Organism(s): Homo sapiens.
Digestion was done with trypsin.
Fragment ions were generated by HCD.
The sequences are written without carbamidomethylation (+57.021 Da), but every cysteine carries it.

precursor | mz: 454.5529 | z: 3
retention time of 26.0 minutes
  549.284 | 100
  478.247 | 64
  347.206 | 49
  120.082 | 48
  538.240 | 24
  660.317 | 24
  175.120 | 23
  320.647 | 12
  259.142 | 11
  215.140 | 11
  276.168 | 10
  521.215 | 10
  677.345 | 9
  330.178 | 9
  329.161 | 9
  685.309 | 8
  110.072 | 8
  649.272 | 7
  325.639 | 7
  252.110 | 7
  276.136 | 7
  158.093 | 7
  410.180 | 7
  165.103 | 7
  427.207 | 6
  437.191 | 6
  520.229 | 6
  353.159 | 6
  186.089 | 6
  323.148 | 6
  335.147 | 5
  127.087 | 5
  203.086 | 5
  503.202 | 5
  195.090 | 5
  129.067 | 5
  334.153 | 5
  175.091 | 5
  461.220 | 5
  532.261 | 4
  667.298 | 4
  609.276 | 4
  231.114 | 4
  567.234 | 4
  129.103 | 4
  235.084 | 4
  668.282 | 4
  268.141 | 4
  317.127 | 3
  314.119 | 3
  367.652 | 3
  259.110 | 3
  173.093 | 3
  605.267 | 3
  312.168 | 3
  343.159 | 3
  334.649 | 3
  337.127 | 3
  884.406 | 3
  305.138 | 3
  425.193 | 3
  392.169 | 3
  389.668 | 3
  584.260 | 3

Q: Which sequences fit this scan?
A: TNHGQFQAMATR
Match confidence: 0.99

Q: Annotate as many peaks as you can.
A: 175.120 (y1) | 276.168 (y2) | 347.206 (y3) | 478.247 (y4) | 549.284 (y5) | 677.345 (y6) | 353.159 (b3) | 410.180 (b4) | 538.240 (b5) | 685.309 (b6) | 343.159 (b6++) | 884.406 (b8) | 158.093 (y1-NH3) | 259.142 (y2-NH3) | 330.178 (y3-NH3) | 165.103 (y3-H2O++) | 461.220 (y4-NH3) | 231.114 (y4-NH3++) | 532.261 (y5-NH3) | 660.317 (y6-NH3) | 335.147 (b3-H2O) | 392.169 (b4-H2O) | 520.229 (b5-H2O) | 521.215 (b5-NH3) | 667.298 (b6-H2O) | 668.282 (b6-NH3) | 334.153 (b6-H2O++) | 334.649 (b6-NH3++) | 173.093 (internal AT) | 175.091 (internal AM-CO) | 186.089 (internal GQ) | 195.090 (internal HG) | 203.086 (internal AM) | 252.110 (internal NH) | 276.136 (internal QF) | 323.148 (internal HGQ) | 437.191 (internal NHGQ) | 110.072 (Imm-H) | 120.082 (Imm-F)

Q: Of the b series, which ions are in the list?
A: b3, b4, b5, b6 and b8.